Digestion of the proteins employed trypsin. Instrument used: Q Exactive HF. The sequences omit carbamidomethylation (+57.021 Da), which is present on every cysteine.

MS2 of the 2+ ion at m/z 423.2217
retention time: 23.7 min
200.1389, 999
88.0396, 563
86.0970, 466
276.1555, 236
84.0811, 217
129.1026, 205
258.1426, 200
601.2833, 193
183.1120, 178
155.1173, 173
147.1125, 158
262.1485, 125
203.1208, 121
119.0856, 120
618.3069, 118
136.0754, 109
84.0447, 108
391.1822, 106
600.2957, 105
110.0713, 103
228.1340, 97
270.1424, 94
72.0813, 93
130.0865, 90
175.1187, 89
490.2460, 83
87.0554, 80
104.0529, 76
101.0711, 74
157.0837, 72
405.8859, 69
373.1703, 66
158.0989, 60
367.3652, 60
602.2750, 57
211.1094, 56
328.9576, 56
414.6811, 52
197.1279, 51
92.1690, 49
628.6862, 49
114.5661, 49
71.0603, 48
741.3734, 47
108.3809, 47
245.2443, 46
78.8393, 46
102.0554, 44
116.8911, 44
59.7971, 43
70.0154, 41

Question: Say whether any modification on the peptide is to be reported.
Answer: No, there is none to report.

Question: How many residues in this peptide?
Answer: It has 7 residues.

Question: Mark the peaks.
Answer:
ion	m/z
a2	200.1389
D immonium	88.0396
L/I immonium	86.0970
y2	276.1555
K-17 immonium	84.0811
y1-18	129.1026
y2-18	258.1426
y5-17	601.2833
y1	147.1125
y5	618.3069
E-18 immonium	84.0447
y3	391.1822
y5-18	600.2957
b2	228.1340
V immonium	72.0813
y1-17	130.0865
y4	490.2460
a1	87.0554
Q immonium	101.0711
y3-18	373.1703
b2-17	211.1094
E immonium	102.0554

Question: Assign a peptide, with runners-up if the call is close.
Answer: NIQVDEK - 99%

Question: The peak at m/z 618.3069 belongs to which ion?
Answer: What appears at m/z 618.3069 is y5, namely the last 5 residues (QVDEK), charge 1+.